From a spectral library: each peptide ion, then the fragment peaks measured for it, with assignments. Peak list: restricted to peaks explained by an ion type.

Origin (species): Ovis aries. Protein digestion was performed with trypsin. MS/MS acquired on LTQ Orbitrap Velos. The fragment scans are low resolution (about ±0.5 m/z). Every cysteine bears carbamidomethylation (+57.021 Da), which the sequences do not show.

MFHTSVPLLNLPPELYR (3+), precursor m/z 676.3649
387.81 11 "y6++"
451.33 4 "y3+"
558.01 2 "y9++"
570.93 7 "b10++"
580.53 4 "y4+"
586.39 4 "b5-H2O+"
618.40 11 "b11-H2O++"
627.47 20 "b11++"
685.44 5 "b6-H2O+"
703.37 4 "b6+"
774.55 100 "y6+"
775.53 12 "y6+ M+1"
887.61 7 "y7+"
1001.66 9 "y8+"
1140.69 6 "b10+"
1253.88 9 "b11+"
Match probability: 0.99

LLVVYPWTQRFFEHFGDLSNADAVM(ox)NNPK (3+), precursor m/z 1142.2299
588.43 22 "b5+"
789.57 53 "y7+"
840.50 44 "b13++"
904.61 37 "y8+"
905.56 17 "y8+ M+1"
1068.67 58 "b17++"
1089.69 30 "y10+"
1176.64 42 "y11+"
1225.88 40 "b20++"
1256.73 24 "b10+"
1289.68 65 "y12+"
1404.64 38 "y13+"
1419.52 64 "y24++"
1461.92 100 "y14+"
1462.80 36 "y14+ M+1"
1608.97 32 "y15+"
1609.91 25 "y15+ M+1"
1680.01 59 "b13+"
1681.13 54 "b13+ M+1"
Match probability: 0.99